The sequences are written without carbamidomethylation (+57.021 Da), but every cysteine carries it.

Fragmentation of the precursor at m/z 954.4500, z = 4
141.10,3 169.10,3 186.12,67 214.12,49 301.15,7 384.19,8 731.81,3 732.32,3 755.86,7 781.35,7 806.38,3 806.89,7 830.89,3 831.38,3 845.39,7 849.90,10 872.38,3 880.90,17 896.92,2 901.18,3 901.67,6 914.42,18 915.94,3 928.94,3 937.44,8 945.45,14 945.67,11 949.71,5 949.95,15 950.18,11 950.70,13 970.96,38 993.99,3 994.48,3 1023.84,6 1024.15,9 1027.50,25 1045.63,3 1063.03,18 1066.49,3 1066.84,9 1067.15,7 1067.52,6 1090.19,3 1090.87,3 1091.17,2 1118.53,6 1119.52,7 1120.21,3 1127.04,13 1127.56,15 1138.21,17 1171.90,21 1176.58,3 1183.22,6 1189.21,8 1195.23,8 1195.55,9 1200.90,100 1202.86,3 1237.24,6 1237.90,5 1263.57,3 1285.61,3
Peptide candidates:
- NVSTGSAENEEKSEVQAIIESTPELDMDKDLSGYK selected as M+1 90%
Mods: none | Calculated mass: 3812.7786 Da | Cleavages seen: 14 of 34
Identified fragments:
- a2, 186.12
- b2, 214.12
- b3, 301.15
- b4-H2O, 384.19
- b14++, 731.81
- y13++, 755.86
- b15++, 781.35
- y14++, 806.38
- y14++ 13C, 806.89
- b16++, 845.39
- y15++, 849.90
- b17-NH3++, 872.38
- b17++, 880.90
- y16++, 914.42
- b18-NH3++, 928.94
- b18++, 937.44
- parent-H2O++++, 949.71
- parent-NH3++++, 949.95
- y17++, 970.96
- b19++, 993.99
- y18++, 1027.50
- y19++, 1063.03
- y28+++, 1066.49
- y29+++, 1090.19
- y20-NH3++, 1118.53
- y20++, 1127.04
- y31+++, 1138.21
- y32+++, 1171.90
- y21++, 1176.58
- y33+++, 1200.90

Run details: Taxonomy: Homo sapiens. Digest: trypsin. Acquired with HCD fragmentation.